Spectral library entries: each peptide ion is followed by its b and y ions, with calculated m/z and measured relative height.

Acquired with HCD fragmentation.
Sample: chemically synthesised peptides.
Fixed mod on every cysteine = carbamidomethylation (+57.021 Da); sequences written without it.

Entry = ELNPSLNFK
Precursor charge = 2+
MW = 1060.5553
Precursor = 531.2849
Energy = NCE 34
n|mz|relative abundance [%]|assignment
1|147.1128|6.0|y1+
2|243.1339|20.0|b2+
3|294.1812|12.0|y2+
4|353.2001|44.0|y6++
5|357.1768|3.0|b3+
6|408.2242|23.0|y3+
7|410.2216|2.0|y7++
8|521.3082|16.0|y4+
9|608.3402|28.0|y5+
10|705.3930|100.0|y6+
11|819.4359|29.0|y7+

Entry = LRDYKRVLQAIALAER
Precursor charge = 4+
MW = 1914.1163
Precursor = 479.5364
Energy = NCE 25
n|mz|relative abundance [%]|assignment
1|244.6450|4.8|y4++
2|280.1635|4.8|y5++
3|375.1987|38.1|y3+
4|385.2194|4.8|b3+
5|415.2472|23.8|b10+++
6|452.9419|19.0|b11+++
7|476.6209|9.5|b12+++
8|488.2827|42.8|y4+
9|510.9753|4.8|y13+++
10|559.3198|81.0|y5+
11|586.8486|9.5|b9++
12|622.3671|100.0|b10++
13|678.9092|28.6|b11++
14|714.4277|33.3|b12++

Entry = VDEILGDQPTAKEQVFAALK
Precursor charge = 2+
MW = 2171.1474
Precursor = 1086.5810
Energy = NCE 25
n|mz|relative abundance [%]|assignment
1|331.2340|20.0|y3+
2|344.1452|40.0|b3+
3|457.2293|60.0|b4+
4|715.9037|20.0|y13++
5|742.3618|40.0|b7+
6|801.9279|40.0|y15++
7|858.4700|60.0|y16++
8|870.4203|20.0|b8+
9|915.0120|20.0|y17++
10|979.5333|40.0|y18++
11|1302.7416|100.0|y12+
12|1430.8002|40.0|y13+
13|1602.8486|60.0|y15+

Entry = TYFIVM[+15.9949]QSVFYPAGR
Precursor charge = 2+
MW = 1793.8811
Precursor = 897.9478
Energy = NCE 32
n|mz|relative abundance [%]|assignment
1|175.1190|8.0|y1+
2|232.1404|7.0|y2+
3|265.1183|74.0|b2+
4|303.1775|5.0|y3+
5|400.2303|100.0|y4+
6|412.1867|77.0|b3+
7|525.2708|16.0|b4+
8|563.2936|40.0|y5+
9|586.2819|1.0|y10++
10|624.3392|7.0|b5+
11|710.3621|49.0|y6+
12|771.3746|3.0|b6+
13|809.4304|25.0|y7+
14|896.4625|51.0|y8+
15|899.4332|1.0|b7+
16|986.4652|1.0|b8+
17|1024.5210|44.0|y9+
18|1171.5564|38.0|y10+
19|1270.6249|33.0|y11+
20|1383.7090|9.0|y12+
21|1530.7773|2.0|y13+